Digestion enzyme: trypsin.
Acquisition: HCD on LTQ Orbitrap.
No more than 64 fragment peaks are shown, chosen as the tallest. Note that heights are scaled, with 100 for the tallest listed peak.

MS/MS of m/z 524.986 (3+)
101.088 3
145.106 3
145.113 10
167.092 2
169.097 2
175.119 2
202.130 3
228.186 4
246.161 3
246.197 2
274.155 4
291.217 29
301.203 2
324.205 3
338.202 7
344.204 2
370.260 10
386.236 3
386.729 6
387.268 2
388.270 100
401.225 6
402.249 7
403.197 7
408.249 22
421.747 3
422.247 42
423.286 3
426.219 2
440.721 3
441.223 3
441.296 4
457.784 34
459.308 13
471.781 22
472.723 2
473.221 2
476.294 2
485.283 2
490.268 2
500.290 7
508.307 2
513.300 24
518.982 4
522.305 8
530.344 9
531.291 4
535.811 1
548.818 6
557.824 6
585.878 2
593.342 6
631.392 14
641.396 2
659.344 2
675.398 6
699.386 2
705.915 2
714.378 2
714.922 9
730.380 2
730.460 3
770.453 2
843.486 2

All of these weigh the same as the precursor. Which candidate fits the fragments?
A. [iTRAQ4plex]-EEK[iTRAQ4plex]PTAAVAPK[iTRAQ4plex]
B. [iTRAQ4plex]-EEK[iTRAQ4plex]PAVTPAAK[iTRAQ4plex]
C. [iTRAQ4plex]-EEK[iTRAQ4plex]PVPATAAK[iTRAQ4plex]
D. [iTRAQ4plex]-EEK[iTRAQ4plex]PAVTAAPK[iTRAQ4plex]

Choose D, [iTRAQ4plex]-EEK[iTRAQ4plex]PAVTAAPK[iTRAQ4plex].

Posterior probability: 0.99
Peak assignments: 169.10 (internal PA), 246.16 (a1), 274.16 (b1), 291.22 (y1), 338.20 (b3(2+)), 370.26 (y2-H2O), 386.73 (b4(2+)), 388.27 (y2), 402.25 (internal EK[iTRAQ4plex]), 403.20 (b2), 422.25 (b5(2+)), 441.30 (y3-H2O), 459.31 (y3), 471.78 (b6(2+)), 513.30 (b7-H2O(2+)), 518.98 (parent-H2O(3+)), 522.31 (b7(2+)), 530.34 (y4), 548.82 (b8-H2O(2+)), 557.82 (b8(2+)), 585.88 (y9(2+)), 593.34 (b9(2+)), 631.39 (y5), 641.40 (y10-H2O(2+)), 675.40 (b3), 730.46 (y6), 843.49 (b5)